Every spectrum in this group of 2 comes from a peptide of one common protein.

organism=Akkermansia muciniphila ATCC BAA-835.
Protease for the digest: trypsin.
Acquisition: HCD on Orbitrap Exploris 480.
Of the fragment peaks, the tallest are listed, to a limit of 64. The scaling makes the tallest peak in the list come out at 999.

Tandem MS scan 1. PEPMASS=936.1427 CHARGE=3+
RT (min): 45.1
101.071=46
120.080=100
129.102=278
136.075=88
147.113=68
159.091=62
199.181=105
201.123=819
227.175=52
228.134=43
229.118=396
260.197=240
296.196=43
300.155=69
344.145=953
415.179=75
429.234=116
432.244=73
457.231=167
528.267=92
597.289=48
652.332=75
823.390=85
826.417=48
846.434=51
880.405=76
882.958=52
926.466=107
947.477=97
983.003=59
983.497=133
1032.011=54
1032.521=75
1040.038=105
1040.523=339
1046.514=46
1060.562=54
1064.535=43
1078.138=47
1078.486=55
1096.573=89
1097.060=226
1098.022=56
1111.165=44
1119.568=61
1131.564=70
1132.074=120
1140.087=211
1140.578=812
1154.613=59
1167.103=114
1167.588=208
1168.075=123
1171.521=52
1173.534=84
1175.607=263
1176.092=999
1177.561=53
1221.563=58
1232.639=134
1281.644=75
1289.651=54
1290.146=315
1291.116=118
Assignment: DIDIASLNNSLIERGMQLGNGYGDLK, 99%
Marked peaks: 101.071 = imm. Q | 129.102 = y1-H2O | 136.075 = imm. Y | 147.113 = y1 | 199.181 = internal LI-CO | 201.123 = a2 | 227.175 = internal LI | 228.134 = internal LN | 229.118 = b2 | 260.197 = y2 | 300.155 = internal DIA | 344.145 = b3 | 429.234 = a4 | 432.244 = y4 | 457.231 = b4 | 528.267 = b5 | 597.289 = b6-H2O | 652.332 = y6 | 823.390 = y8 | 983.003 = y18(2+) | 983.497 = b18-H2O(2+) | 1040.038 = y19(2+) | 1046.514 = y10-H2O | 1064.535 = y10 | 1096.573 = y20(2+) | 1098.022 = b21-NH3(2+) | 1131.564 = y21-NH3(2+) | 1132.074 = y21-NH3(2+) 13C | 1140.087 = y21(2+) | 1167.103 = y22-NH3(2+) | 1175.607 = y22(2+) | 1177.561 = y11-H2O | 1289.651 = y24(2+)

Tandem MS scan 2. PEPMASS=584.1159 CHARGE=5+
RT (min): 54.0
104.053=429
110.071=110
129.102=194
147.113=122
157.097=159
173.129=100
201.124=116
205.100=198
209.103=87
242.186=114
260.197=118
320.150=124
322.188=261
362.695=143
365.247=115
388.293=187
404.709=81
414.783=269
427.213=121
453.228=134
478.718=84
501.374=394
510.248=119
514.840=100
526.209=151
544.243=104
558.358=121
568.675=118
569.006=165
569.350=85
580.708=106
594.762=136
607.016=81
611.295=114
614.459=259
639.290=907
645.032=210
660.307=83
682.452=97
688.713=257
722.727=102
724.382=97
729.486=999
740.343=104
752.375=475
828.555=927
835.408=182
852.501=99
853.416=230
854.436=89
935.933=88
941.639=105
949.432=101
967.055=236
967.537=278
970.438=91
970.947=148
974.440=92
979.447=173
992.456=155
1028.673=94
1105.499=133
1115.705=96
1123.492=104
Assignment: IAHMGELTMNDMRSITSSIVDILKLK, 99%
Marked peaks: 104.053 = imm. M | 110.071 = imm. H | 129.102 = y1-H2O | 147.113 = y1 | 173.129 = internal SI-CO | 201.124 = internal SI | 209.103 = internal AH | 242.186 = y2-H2O | 260.197 = y2 | 320.150 = b6(2+) | 322.188 = b3 | 365.247 = y6(2+) | 388.293 = y3 | 414.783 = y7(2+) | 427.213 = b8(2+) | 453.228 = b4 | 501.374 = y4 | 510.248 = b5 | 514.840 = y9(2+) | 558.358 = y10(2+) | 568.675 = y15(3+) | 569.006 = y15(3+) 13C | 580.708 = parent-NH3(5+) | 607.016 = y16(3+) | 611.295 = a6 | 614.459 = y5 | 639.290 = b6 | 645.032 = y17(3+) | 688.713 = y18(3+) | 724.382 = a7 | 729.486 = y6 | 752.375 = b7 | 828.555 = y7 | 835.408 = b8-H2O | 852.501 = y15(2+) | 853.416 = b8 | 935.933 = b17-H2O(2+) | 941.639 = y8 | 967.055 = y17(2+) | 979.447 = b18-H2O(2+) | 1028.673 = y9 | 1115.705 = y10

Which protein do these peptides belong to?
Alanine--glyoxylate transaminase (Amuc_0703, B2UQ05).

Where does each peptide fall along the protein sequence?
DIDIASLNNSLIERGMQLGNGYGDLK (301-326), IAHMGELTMNDMRSITSSIVDILKLK (332-357).

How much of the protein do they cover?
Together they cover 52 out of 357 residues (15%).